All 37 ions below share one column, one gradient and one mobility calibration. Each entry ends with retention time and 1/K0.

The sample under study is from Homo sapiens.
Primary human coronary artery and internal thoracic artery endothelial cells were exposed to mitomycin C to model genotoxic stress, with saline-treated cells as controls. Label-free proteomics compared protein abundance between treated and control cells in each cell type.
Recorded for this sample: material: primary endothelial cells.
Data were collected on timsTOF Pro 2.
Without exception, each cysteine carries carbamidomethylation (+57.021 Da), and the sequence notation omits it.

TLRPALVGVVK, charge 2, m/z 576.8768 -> 1/K0 0.956, RT 27.1 min
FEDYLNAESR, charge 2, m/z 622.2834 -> 1/K0 0.934, RT 23.2 min
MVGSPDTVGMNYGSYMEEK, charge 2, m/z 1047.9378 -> 1/K0 1.168, RT 35.4 min
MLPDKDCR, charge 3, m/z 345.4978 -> 1/K0 0.708, RT 7.6 min
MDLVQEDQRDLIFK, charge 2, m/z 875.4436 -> 1/K0 1.134, RT 39.8 min
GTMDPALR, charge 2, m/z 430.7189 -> 1/K0 0.787, RT 14.3 min
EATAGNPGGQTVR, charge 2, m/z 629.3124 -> 1/K0 0.882, RT 7.6 min
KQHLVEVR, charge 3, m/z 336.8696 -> 1/K0 0.714, RT 7.8 min
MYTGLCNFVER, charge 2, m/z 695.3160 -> 1/K0 0.989, RT 37.0 min
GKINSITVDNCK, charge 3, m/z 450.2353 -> 1/K0 0.744, RT 11.9 min
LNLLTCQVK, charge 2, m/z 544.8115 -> 1/K0 0.881, RT 30.3 min
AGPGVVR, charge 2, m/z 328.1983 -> 1/K0 0.694, RT 8.1 min
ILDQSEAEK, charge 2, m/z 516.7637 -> 1/K0 0.852, RT 9.5 min
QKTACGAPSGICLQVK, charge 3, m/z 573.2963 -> 1/K0 0.811, RT 22.4 min
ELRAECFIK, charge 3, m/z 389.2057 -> 1/K0 0.737, RT 23.2 min
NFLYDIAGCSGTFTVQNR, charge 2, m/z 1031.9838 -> 1/K0 1.189, RT 50.8 min
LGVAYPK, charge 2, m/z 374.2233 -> 1/K0 0.737, RT 17.0 min
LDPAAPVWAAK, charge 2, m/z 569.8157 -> 1/K0 0.856, RT 31.8 min
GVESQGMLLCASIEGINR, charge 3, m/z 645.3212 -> 1/K0 0.897, RT 47.2 min
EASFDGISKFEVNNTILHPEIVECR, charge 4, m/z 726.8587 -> 1/K0 0.969, RT 50.8 min
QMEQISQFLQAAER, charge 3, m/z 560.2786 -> 1/K0 0.846, RT 49.9 min
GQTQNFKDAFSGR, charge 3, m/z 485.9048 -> 1/K0 0.775, RT 17.0 min
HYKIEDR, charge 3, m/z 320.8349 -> 1/K0 0.677, RT 6.4 min
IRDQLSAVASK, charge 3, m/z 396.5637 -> 1/K0 0.706, RT 13.0 min
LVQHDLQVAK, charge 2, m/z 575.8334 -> 1/K0 0.934, RT 12.5 min
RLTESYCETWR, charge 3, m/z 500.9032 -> 1/K0 0.798, RT 18.0 min
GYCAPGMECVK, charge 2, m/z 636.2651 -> 1/K0 0.925, RT 18.2 min
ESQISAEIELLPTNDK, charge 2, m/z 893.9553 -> 1/K0 1.110, RT 44.0 min
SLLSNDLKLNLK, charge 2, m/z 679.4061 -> 1/K0 1.022, RT 41.0 min
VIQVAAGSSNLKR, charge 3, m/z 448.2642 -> 1/K0 0.816, RT 14.4 min
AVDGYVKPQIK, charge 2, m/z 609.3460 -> 1/K0 0.965, RT 15.8 min
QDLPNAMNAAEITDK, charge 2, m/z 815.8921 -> 1/K0 1.061, RT 30.5 min
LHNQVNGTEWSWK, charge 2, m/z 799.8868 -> 1/K0 1.030, RT 24.9 min
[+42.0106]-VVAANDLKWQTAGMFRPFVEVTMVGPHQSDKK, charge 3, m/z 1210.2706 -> 1/K0 1.310, RT 64.4 min
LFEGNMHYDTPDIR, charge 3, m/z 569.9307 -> 1/K0 0.864, RT 30.8 min
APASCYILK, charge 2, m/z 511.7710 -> 1/K0 0.839, RT 21.4 min
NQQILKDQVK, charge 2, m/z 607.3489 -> 1/K0 0.943, RT 11.0 min